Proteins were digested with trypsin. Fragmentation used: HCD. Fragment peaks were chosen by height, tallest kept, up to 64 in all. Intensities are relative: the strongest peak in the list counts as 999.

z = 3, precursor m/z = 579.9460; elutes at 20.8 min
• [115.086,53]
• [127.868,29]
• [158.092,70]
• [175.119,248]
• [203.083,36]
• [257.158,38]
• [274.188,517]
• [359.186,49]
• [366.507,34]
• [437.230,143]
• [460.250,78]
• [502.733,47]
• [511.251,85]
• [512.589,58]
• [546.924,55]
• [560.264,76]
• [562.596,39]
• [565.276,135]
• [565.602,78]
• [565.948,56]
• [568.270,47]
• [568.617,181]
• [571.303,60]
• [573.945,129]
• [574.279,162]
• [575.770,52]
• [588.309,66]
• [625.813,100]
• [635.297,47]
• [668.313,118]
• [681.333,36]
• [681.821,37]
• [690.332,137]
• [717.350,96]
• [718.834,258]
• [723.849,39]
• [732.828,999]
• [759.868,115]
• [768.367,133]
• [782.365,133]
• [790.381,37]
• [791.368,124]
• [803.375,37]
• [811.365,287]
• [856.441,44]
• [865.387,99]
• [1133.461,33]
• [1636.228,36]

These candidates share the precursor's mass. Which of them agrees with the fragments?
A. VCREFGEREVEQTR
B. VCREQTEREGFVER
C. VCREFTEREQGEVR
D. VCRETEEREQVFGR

Option C: VCREFTEREQGEVR. For the b and y ions, the match counts are 8 for A, 9 for B, 17 for C and 7 for D.

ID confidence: confident
Matched peaks: y1-NH3 at 158.092; y1 at 175.119; b2 at 203.083; y2-NH3 at 257.158; y2 at 274.188; b3 at 359.186; y7 2+ at 437.230; y4 at 460.250; b8-NH3 2+ at 502.733; b8 2+ at 511.251; y12 3+ at 512.589; y13 3+ at 546.924; prec-H2O 3+ at 573.945; prec-NH3 3+ at 574.279; b9 2+ at 575.770; y5 at 588.309; y10 2+ at 625.813; b5 at 635.297; b11 2+ at 668.313; y11-H2O 2+ at 681.333; y11-NH3 2+ at 681.821; y11 2+ at 690.332; y6 at 717.350; b12 2+ at 732.828; y12-NH3 2+ at 759.868; b13 2+ at 782.365; y13-NH3 2+ at 811.365; b7 at 865.387